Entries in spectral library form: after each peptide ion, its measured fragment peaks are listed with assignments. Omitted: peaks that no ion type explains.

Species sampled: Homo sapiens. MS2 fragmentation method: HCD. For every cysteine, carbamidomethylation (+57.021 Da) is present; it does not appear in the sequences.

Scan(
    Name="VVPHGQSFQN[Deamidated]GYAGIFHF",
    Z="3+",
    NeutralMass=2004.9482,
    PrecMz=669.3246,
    peaks=[(171.149,100,"a2"),(199.144,39,"b2"),(285.134,49,"y2-H2O"),(296.197,8,"b3"),(303.145,84,"y2"),(420.202,27,"PHGQ internal"),(450.213,60,"y3"),(455.243,6,"GIFH internal"),(464.176,6,"QN[Deamidated]GY internal"),(507.231,26,"PHGQS internal"),(563.296,7,"y4"),(618.336,14,"b6"),(620.321,64,"y5"),(687.355,16,"b7-H2O"),(691.357,65,"y6"),(705.369,33,"b7"),(834.428,27,"b8-H2O"),(852.430,27,"b8"),(854.422,23,"y7"),(904.411,13,"y16^2+"),(904.912,17,"y16^2+ isotope"),(911.446,23,"y8"),(980.484,20,"b9"),(1009.441,6,"y9-NH3"),(1026.466,63,"y9"),(1137.514,20,"y10-NH3"),(1152.544,16,"b11")]
)
ID confidence: 0.99